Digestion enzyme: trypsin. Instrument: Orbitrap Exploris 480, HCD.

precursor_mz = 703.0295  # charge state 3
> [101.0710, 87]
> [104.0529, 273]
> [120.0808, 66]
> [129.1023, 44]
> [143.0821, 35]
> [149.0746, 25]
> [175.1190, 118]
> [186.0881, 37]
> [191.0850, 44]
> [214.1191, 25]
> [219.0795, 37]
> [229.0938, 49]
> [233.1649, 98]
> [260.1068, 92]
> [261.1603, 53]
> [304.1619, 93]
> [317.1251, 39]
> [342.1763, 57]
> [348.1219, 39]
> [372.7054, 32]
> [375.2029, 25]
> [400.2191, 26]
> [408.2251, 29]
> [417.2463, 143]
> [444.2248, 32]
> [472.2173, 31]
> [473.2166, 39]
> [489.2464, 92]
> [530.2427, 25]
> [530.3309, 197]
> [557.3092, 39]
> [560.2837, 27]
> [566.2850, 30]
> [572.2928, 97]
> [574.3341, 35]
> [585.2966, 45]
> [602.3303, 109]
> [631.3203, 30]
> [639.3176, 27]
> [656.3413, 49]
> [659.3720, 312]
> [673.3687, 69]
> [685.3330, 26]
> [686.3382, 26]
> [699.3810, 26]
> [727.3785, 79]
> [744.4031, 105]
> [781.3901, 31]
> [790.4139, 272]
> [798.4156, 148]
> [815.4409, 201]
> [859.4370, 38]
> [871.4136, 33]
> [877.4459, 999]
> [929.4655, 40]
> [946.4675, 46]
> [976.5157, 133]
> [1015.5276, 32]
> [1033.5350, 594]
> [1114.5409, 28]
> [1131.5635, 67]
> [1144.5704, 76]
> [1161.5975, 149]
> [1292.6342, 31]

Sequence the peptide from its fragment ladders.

The precursor has m/z 703.0295 and charge 3+, which gives a neutral mass of 2106.067 Da.

The y ladder begins at 19.018 (water plus a proton) and is read from the C-terminus:
y1 175.1190: +156.1012 = R
y2 304.1619: +129.0429 = E
y3 417.2463: +113.0844 = L/I
y4 530.3309: +113.0846 = L/I
y5 659.3720: +129.0411 = E
y6 790.4139: +131.0419 = M
y7 877.4459: +87.0320 = S
y8 976.5157: +99.0698 = V
y9 1033.5350: +57.0193 = G
y10 1161.5975: +128.0625 = Q
y11 1292.6342: +131.0367 = M
What remains between the final y ion and the whole peptide (MH+)? 814.44 = an open gap

The b-ion series, read from the N-terminus, with a start of 1.007 (one proton):
b2 261.1603: +260.1530 = a gap that fits F + L/I (order open)
b3 375.2029: +114.0426 = N
b4 489.2464: +114.0435 = N
b5 602.3303: +113.0839 = L/I
b6 673.3687: +71.0384 = A
b7 744.4031: +71.0344 = A
b8 815.4409: +71.0378 = A
b 1131.5635: +316.1226 = an open gap

Sequence with mass gaps: <gap 260.1530>NNLAAAMQGVSMELLER. I and L are not distinguished.

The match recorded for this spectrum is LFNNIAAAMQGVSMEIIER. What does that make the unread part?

LF accounts for the 260.1530 gap (calc. 260.152).
Its calculated mass is 2106.060 Da, and the precursor gives 2106.067.

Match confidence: 99%
Peak assignments: [(175.1190, "y1"), (304.1619, "y2"), (417.2463, "y3"), (530.3309, "y4"), (659.3720, "y5"), (790.4139, "y6"), (877.4459, "y7"), (976.5157, "y8"), (1033.5350, "y9"), (1161.5975, "y10"), (1292.6342, "y11"), (261.1603, "b2"), (375.2029, "b3"), (489.2464, "b4"), (602.3303, "b5"), (673.3687, "b6"), (744.4031, "b7"), (815.4409, "b8"), (1131.5635, "b11"), (400.2191, "y3-NH3"), (859.4370, "y7-H2O"), (1015.5276, "y9-H2O"), (1144.5704, "y10-NH3"), (572.2928, "y10-H2O(2+)"), (472.2173, "b4-NH3"), (656.3413, "b6-NH3"), (727.3785, "b7-NH3"), (798.4156, "b8-NH3"), (1114.5409, "b11-NH3"), (233.1649, "a2"), (574.3341, "a5"), (143.0821, "AA internal"), (186.0881, "QG internal"), (191.0850, "SM-CO internal"), (214.1191, "AAA internal"), (219.0795, "SM internal"), (229.0938, "NN internal"), (260.1068, "MQ internal"), (342.1763, "NNI internal"), (348.1219, "SME internal"), (101.0710, "imm. Q"), (104.0529, "imm. M"), (120.0808, "imm. F")]